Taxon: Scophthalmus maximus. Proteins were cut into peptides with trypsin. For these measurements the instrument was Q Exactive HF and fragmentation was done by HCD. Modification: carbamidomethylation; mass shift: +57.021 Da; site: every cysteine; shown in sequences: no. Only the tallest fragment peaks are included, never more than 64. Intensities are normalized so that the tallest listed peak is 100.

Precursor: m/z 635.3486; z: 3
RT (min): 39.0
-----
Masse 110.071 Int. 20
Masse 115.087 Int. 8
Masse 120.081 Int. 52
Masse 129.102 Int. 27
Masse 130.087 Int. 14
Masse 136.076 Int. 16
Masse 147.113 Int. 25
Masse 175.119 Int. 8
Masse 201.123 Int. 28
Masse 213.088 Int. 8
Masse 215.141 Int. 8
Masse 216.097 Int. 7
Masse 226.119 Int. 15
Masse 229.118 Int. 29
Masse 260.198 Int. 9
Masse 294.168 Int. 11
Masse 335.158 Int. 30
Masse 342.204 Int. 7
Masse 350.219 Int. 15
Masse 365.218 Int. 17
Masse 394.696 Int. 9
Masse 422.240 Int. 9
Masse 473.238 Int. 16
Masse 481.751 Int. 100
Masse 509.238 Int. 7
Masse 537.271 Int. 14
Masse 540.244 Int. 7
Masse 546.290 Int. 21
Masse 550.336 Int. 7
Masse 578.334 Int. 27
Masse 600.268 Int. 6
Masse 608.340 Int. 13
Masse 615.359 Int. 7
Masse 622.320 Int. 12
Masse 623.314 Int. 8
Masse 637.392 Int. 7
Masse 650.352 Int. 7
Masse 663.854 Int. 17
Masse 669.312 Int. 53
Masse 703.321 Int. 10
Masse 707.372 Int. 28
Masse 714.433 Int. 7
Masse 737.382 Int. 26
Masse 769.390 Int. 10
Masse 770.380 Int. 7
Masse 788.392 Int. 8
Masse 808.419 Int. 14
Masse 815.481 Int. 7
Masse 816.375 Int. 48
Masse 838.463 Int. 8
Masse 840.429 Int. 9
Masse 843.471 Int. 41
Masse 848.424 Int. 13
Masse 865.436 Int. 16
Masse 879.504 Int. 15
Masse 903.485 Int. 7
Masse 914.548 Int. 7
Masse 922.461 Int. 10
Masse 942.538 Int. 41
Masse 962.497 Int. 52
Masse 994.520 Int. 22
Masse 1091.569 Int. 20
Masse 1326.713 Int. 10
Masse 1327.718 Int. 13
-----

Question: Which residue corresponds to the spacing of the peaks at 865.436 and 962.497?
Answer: The spacing comes out at 97.061. That corresponds to proline (P), residue mass 97.053.

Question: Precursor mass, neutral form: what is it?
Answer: Evaluating 3 × (m/z − 1.00728) gives 1903.024 Da.

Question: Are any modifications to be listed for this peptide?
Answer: No, none to report.

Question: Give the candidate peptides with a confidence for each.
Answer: VEIVHPPAVPQEGQYLK
ID confidence: almost certain

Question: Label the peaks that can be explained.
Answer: 481.751 (y8(2+)); 962.497 (y8); 942.538 (b9); 843.471 (b8); 229.118 (b2); 201.123 (a2); 129.102 (y1-18); 578.334 (b5); 737.382 (y6); 147.113 (y1); 110.071 (imm. H); 365.218 (internal PPAV); 663.854 (y12(2+)); 473.238 (y8-17(2+)); 136.076 (imm. Y); 865.436 (y7); 350.219 (internal IVH); 226.119 (internal PQ); 130.087 (y1-17); 1327.718 (y12 iso1); 848.424 (y7-17); 608.340 (y5); 1326.713 (y12); 260.198 (y2); 422.240 (b8(2+)); 838.463 (y15(2+)); 342.204 (b3); 550.336 (a5); 540.244 (internal PQEGQ); 914.548 (a9); 815.481 (a8)
Probably mixed in: LEHELFAGSNTGINFEK (3+), giving 509.238 (b4); 537.271 (y4); 622.320 (b5); 650.352 (y5); 707.372 (y6); 769.390 (b6); 808.419 (y7); 840.429 (b7); 922.461 (y8)